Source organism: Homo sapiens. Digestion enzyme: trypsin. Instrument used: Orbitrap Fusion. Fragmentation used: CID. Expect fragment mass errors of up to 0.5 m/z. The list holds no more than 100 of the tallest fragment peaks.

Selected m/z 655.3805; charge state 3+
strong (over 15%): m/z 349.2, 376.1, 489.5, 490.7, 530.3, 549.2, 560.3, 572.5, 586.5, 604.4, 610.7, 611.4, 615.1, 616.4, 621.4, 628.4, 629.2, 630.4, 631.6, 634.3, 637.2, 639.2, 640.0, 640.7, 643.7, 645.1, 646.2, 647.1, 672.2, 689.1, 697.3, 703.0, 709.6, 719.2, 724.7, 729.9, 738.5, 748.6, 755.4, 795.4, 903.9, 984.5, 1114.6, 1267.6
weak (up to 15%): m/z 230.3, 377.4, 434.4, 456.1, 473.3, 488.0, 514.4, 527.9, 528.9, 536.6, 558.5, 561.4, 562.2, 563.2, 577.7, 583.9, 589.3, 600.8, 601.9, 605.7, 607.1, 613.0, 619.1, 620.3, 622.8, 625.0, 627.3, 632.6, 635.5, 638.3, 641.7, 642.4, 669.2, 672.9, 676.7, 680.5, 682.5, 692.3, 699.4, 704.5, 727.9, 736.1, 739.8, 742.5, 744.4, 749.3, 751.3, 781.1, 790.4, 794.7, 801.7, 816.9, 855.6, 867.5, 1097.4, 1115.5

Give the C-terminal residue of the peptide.
Lysine, K.

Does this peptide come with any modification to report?
Yes, namely a TMT 6/10/11-plex tag on the N-terminus, acetylation on K8 and a TMT 6/10/11-plex tag on K12.

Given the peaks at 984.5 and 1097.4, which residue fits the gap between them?
The match is leucine or isoleucine (L/I): gap 112.9, residue mass 113.1.

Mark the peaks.
y1 at 376.1; y2 at 489.5; y3 at 560.3; y4 at 697.3; y5 at 867.5; y6 2+ at 490.7; y8 2+ at 637.2; b3 at 621.4; b4 at 692.3; b6 at 984.5; b7 at 1097.4; b7 2+ at 549.2; b8 at 1267.6; b8 2+ at 634.3; b9 2+ at 703.0; b10 2+ at 738.5; y3 isotope at 561.4

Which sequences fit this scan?
1. [TMT6plex]-LYDAYELK[Acetyl]HALK[TMT6plex] (firm)

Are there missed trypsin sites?
None.

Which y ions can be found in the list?
y1, y2, y3, y4, y5, y6 and y8.